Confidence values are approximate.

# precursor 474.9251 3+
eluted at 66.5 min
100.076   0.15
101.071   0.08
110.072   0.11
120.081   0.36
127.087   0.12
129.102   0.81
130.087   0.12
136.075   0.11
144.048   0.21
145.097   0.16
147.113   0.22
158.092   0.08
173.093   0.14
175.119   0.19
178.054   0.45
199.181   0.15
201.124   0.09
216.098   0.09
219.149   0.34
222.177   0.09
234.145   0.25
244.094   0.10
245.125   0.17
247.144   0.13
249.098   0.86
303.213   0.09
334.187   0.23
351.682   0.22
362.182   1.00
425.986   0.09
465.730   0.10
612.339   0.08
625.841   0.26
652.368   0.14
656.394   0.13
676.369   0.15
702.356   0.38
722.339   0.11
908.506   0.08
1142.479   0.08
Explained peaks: 147.113: y1 +K, 234.145: y2 +S, 652.368: y6, 625.841: y11^2+, 676.369: y12^2+ +T, 173.093: b2 +AT, 129.102: y1-H2O, 130.087: y1-NH3, 145.097: a2, 101.071: immonium Q, 120.081: immonium F
First choice: ATNEVQKTFAVSK
Posterior probability: 0.99
Formula: C62H103N17O21 | Error: +1.4 ppm | Explained intensity: 31% | Bond coverage: 5 of 12 | Measured neutral mass: 1421.753 Da | Order taken from the database: N3-K7, T8-V11

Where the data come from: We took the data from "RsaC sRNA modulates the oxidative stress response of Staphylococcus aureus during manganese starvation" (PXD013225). The material is from Staphylococcus aureus. Recorded for this sample: material: cytoplasmic proteins; method: label-free nanoLC-MS/MS. Protease used: trypsin.